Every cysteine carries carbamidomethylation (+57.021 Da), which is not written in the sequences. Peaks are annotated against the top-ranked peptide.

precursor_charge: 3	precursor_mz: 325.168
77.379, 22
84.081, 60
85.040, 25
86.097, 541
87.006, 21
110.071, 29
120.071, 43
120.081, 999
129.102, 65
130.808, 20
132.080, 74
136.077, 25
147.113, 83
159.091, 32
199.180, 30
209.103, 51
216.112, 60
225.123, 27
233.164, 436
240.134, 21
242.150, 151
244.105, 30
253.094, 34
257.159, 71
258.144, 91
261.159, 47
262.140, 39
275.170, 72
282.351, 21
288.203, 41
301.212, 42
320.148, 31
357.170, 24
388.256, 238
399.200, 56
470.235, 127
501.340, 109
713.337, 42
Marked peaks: y1 at 147.113, y2 at 262.140, y3 at 399.200, y4 at 470.235, y6 at 713.337, y6++ at 357.170, b2 at 261.159, y1-H2O at 129.102, y5-NH3++ at 320.148, a2 at 233.164, internal AH at 209.103, internal HD at 253.094, imm(K-NH3) at 84.081, imm(L/I) at 86.097, imm(H) at 110.071, imm(F) at 120.081, imm(W) at 159.091
First choice: FIGWAHDK
Assignment confidence: 0.99
Elemental formula: C47H64N12O11 | Theoretical neutral mass: 972.4818 Da | Share of listed intensity explained: 69% | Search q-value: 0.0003 | From protein: Alpha-2-macroglobulin family N-region (PBR_0909, D8DVA9) | Protein positions: 1203-1210 | Taxon: Segatella baroniae | Observed mass: 972.482 Da

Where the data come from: The specimen is from Segatella baroniae B14. The sample: strain: B14; material: cells; medium: M2-B. The proteins were cleaved with trypsin. Acquired on Q Exactive HF with HCD.